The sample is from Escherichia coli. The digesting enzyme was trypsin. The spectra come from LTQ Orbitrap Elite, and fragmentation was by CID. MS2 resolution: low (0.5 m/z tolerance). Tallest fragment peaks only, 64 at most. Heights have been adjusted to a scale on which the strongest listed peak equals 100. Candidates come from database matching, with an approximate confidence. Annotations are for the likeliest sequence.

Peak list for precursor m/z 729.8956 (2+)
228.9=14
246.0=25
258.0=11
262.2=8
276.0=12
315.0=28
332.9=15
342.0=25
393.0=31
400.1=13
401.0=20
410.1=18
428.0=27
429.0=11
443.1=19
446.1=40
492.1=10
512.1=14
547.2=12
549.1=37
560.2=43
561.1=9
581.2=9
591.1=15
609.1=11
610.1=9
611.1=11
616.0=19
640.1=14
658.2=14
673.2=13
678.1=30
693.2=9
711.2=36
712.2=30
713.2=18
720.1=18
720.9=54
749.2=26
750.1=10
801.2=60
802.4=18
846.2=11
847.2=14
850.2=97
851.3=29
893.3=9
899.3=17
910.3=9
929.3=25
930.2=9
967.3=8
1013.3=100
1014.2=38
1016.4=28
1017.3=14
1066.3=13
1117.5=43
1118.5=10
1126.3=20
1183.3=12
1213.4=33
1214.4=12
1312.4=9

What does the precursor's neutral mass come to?
The neutral mass is 1457.777 Da, from (m/z − 1.00728) × 2.

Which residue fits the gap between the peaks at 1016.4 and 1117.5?
The observed gap, 101.1, agrees with the residue mass of threonine (T), 101.0.

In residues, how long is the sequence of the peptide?
14 residues long.

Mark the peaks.
276.0 (y2 +EK) | 446.1 (y4 +GI) | 560.2 (y5 +N) | 673.2 (y6 +L) | 801.2 (y8 +AG) | 929.3 (y9 +Q) | 1016.4 (y10 +S) | 1117.5 (y11 +T) | 228.9 (b2 +DI) | 342.0 (b3 +I) | 443.1 (b4 +T) | 658.2 (b6 +SQ) | 899.3 (b9 +AGL) | 1013.3 (b10 +N) | 258.0 (y2-H2O) | 512.1 (b5-H2O) | 640.1 (b6-H2O) | 711.2 (b7-H2O) | 720.9 (p-H2O^2) | 561.1 (y5 M+1) | 802.4 (y8 M+1) | 930.2 (y9 M+1) | 1014.2 (b10 M+1) | 1017.3 (y10 M+1) | 1118.5 (y11 M+1)

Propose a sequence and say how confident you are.
  DIITSQAGLNGIEK (prob. 99%)

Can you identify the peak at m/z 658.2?
The peak at m/z 658.2 belongs to b6, i.e. the first 6 residues (DIITSQ), charge 1+.

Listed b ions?
b2, b3, b4, b6, b9 and b10.

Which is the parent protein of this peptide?
Nuclease SbcCD subunit D (sbcD, P0AG77), residues 136 to 149.

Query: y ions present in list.
y2, y4, y5, y6, y8, y9, y10 and y11.